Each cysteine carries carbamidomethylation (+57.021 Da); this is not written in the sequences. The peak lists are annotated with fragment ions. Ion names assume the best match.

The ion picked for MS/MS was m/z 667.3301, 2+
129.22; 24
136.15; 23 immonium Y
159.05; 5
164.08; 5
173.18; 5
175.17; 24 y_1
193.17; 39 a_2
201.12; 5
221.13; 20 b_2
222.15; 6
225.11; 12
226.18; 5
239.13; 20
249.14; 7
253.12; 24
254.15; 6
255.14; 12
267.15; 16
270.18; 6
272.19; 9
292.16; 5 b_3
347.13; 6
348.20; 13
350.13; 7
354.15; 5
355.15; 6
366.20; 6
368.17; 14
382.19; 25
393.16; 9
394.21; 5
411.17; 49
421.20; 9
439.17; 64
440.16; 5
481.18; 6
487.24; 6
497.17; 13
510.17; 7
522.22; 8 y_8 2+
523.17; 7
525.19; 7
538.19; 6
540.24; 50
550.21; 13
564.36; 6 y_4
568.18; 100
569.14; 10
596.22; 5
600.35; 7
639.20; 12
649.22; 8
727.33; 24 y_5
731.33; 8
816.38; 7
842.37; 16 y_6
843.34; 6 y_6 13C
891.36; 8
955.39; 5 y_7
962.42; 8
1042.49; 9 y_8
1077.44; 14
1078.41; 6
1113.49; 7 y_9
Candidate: GYASLDYNFKR, almost certain
PTMs: none; Molecular formula: C61H88N16O18; Share of listed intensity explained: 22%; Bonds covered: 7 of 10; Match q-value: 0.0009; Species: Escherichia coli; Stretches of unproven order: G1-Y2, N8-K10

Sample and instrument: Sample source (organism): Escherichia coli. Experimental condition: material: cells. Protease used: trypsin. Instrument for these spectra: Orbitrap Fusion Lumos. MS2 resolution: low (0.5 m/z tolerance).